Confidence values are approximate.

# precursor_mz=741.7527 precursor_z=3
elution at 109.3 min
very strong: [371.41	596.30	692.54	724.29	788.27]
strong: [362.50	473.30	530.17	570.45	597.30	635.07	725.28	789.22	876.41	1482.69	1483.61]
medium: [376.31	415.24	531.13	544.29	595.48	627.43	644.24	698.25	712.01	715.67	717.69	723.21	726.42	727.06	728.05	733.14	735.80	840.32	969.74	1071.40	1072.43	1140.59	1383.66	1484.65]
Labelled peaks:
| m/z | ion |
|---|---|
| 371.41 | y5++ |
| 692.54 | y11++ or b11++ |
| 596.30 | b4 |
| 530.17 | y3 |
| 570.45 | b9++ |
| 635.07 | b10++ |
| 473.30 | y2 |
| 597.30 | b4 M+1 |
| 1482.69 | b12 |
| 876.41 | b15++ |
| 376.31 | y1 |
| 840.32 | y6 or b6 |
| 531.13 | y3 M+1 |
| 1383.66 | y11 or b11 |
| 627.43 | y4-NH3 or y10++ |
| 644.24 | y4 |
| 735.80 | p-H2O+++ |
Candidates:
1. (+229.16)-LGPVPFEGLEDVPNGPK(+229.16), probability 0.99
Elemental formula: C97[13C]8H165N21[15N]2O29 | Matched intensity: 58% | Source protein: Melanoma-associated antigen E1 (Magee1, Q6PCZ4) | Location: 532-548 | Organism: Mus musculus | Stretches of unproven order: L1-V4, P5-L9, D11-V12

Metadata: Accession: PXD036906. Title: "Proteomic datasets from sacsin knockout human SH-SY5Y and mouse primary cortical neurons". The sample material stems from Mus musculus. Proteolysis: trypsin. Fragmentation by CID. MS2 resolution: low (0.5 m/z tolerance).